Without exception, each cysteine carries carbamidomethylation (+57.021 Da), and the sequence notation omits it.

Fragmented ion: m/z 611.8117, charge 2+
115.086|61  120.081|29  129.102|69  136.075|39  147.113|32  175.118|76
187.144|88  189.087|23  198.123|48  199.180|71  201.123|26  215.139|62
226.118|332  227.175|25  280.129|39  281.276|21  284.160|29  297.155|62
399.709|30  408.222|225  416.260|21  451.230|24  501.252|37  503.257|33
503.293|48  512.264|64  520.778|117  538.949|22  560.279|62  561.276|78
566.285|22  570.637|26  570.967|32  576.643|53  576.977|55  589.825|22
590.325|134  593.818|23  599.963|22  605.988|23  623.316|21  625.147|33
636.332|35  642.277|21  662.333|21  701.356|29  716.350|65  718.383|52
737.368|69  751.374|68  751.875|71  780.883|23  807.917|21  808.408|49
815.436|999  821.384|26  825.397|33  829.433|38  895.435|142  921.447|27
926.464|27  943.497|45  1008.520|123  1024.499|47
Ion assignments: 175.118 [y1 +R], 416.260 [y3 +LQ], 503.293 [y4 +S], 590.325 [y5 +S], 718.383 [y6 +Q], 815.436 [y7 +P], 408.222 [y7^2], 943.497 [y8 +Q], 520.778 [y9^2 +P], 280.129 [b3 +[-17.0265]-QAP], 701.356 [y6-NH3], 399.709 [y7-NH3^2], 926.464 [y8-NH3], 512.264 [y9-NH3^2], 198.123 [PQ-CO internal], 201.123 [SL internal], 226.118 [PQ internal], 297.155 [APQ internal], 451.230 [PQPQ internal]
Peptide matches:
  [-17.0265]-QAPQPQSSLQR (high, 99%)
Modifications: cyclisation to pyroglutamate on the N-terminus | Chemical formula: C51H83N17O18 | Calculated monoisotopic mass: 1221.6102 Da | Share of listed intensity explained: 55% | Bonds covered: 8 of 10 | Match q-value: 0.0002 | From protein: Transcriptional repressor p66-beta (GATAD2B, Q8WXI9) | Residues: 510-520 | Organism: Homo sapiens | Neutral mass: 1221.609 Da | Order taken from the database: Q1-A2, L9-Q10

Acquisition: The sample analysed here came from Homo sapiens. Recorded for this sample: strain: JVM2; material: nuclear protein extract; genotype: BioID2-SOX11 fusion; treatment: doxycycline 0.1 ug/mL and biotin 50 uM; time: 24 h; extract: streptavidin pull-down of biotinylated proteins. The proteins were cleaved with trypsin. The peptide ions were fragmented by HCD; the mass spectrometer was Orbitrap Fusion Lumos.